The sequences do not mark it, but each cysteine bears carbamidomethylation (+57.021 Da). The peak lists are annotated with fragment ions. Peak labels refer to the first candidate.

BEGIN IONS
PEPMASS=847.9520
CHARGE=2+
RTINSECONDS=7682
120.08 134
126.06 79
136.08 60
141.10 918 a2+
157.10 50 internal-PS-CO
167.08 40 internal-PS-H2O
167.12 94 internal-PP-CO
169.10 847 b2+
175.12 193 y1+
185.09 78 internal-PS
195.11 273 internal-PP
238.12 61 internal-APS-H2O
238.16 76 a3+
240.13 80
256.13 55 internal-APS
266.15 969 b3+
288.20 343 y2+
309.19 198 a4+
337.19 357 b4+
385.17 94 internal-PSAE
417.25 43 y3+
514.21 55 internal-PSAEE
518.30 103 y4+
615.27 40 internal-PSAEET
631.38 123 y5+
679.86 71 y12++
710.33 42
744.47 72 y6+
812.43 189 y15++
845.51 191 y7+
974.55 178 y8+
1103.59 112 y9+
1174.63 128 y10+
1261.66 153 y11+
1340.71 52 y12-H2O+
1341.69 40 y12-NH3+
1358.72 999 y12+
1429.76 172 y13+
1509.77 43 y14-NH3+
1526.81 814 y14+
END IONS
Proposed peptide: APPAPSAEETLLTEIR
Match confidence: 0.99
Modified residues: none | Monoisotopic mass: 1693.8887 Da | Precursor error: +0.5 ppm | Protein: Large-conductance mechanosensitive channel (mscL, B4F1L3) | Protein positions: 112-127 | Taxon: Proteus mirabilis | Precursor neutral mass: 1693.889 Da | Residues the ladder does not order: none

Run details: The study covers Candida albicans and Proteus mirabilis HI4320. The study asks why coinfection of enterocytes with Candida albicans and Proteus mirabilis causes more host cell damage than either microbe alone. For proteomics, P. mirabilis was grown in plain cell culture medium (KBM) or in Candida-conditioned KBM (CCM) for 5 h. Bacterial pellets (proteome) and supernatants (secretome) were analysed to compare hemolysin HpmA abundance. Recorded for this sample: strain: HI4320; medium: KBM cell culture medium; treatment: none (unconditioned medium); time: 5 h. Proteins were proteolysed with trypsin. Note that the instrument was Q Exactive HF.